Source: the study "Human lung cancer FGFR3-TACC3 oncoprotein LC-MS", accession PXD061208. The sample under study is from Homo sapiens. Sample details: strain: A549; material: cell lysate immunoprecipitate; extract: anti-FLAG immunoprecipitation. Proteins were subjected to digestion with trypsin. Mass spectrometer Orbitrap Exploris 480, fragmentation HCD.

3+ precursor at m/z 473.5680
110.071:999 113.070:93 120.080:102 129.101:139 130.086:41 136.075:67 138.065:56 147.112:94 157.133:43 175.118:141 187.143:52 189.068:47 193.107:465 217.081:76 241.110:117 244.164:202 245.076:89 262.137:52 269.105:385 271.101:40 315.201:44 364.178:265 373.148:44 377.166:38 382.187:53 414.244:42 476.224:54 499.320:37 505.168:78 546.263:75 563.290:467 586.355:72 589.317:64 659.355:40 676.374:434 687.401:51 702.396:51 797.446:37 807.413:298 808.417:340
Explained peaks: [(147.112, "y(1)"), (244.164, "y(2)"), (315.201, "y(3)"), (499.320, "y(5)"), (586.355, "y(6)"), (687.401, "y(7)"), (505.168, "b(5)"), (129.101, "y(1)-H2O"), (130.086, "y(1)-NH3"), (797.446, "y(9)-H2O")]
Interpretation: C[Carbamidomethyl]TGGEVGATSALAPK [90%]
Modified residues: carbamidomethylation on C1 | Molecular formula: C58H99N17O22S | Error: -3.5 ppm | Protein match: Large ribosomal subunit protein uL11 (RPL12, P30050) | Location: 17-31 | Organism: Homo sapiens | Measured neutral mass: 1417.682 Da | Residues whose order the peaks leave open: C1-E5, V6-A8, A11-L12
Looks chimeric with: HMLPSGFR (2+, m/z 472.74): y(1) 175.118, b(2) 269.105, b(3) 382.187, y(5) 563.290, y(6) 676.374, y(7) 807.413